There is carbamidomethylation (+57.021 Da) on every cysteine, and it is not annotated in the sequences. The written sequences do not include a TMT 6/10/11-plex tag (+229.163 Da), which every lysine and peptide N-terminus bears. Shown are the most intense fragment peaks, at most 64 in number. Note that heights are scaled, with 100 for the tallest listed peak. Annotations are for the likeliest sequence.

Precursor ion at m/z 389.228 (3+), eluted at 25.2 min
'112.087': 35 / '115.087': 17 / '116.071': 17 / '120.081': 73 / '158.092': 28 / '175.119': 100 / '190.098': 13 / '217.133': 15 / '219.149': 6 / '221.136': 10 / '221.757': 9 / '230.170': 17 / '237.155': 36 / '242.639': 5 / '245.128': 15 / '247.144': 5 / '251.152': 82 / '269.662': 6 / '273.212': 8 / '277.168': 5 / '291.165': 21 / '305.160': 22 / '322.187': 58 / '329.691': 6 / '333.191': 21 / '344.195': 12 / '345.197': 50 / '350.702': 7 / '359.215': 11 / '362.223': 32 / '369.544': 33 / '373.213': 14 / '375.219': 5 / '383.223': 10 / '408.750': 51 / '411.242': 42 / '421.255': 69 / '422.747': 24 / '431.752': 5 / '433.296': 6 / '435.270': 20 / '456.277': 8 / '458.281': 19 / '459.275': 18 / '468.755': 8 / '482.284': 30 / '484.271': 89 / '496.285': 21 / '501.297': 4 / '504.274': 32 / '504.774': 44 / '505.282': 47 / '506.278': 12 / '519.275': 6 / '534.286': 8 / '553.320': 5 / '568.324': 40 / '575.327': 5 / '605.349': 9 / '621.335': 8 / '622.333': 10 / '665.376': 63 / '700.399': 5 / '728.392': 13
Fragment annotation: {"175.119": "y1", "322.187": "y2", "421.255": "y3", "568.324": "y4", "665.376": "y5", "333.191": "y5++", "411.242": "y6++", "345.197": "b1", "501.297": "b2", "251.152": "b2++", "373.213": "b4++", "422.747": "b5++", "496.285": "b6++", "158.092": "y1-NH3", "305.160": "y2-NH3", "484.271": "b2-NH3", "242.639": "b2-NH3++", "291.165": "b3-NH3++", "728.392": "b4-NH3", "383.223": "prec-H2O+++", "217.133": "PF-CO internal", "219.149": "FV-CO internal", "245.128": "PF internal", "247.144": "FV internal", "344.195": "PFV internal", "112.087": "imm. R-NH3", "120.081": "imm. F", "230.170": "tag ion"}
Call: DRPFVFR
Estimated probability: 99%
Next best: none in contention
Formula: C52[13C]4H85N14[15N]O12 | Theoretical neutral mass: 1164.6607 Da | Intensity explained: 63% | Bond coverage: 6 of 6 | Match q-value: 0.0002 | Source protein: ABC transporter substrate-binding protein (DQK91_13695, A0A6P1ZF97) | Protein positions: 135-141 | Neutral mass: 1164.662 Da

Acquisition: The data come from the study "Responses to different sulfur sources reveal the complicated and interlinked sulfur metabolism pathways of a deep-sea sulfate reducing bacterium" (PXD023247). Species: Oceanidesulfovibrio marinus. Sample conditions: run type: fraction series; strain: CS1; material: cells. Digestion enzyme: trypsin. Fragmentation: HCD; instrument: Q Exactive Plus.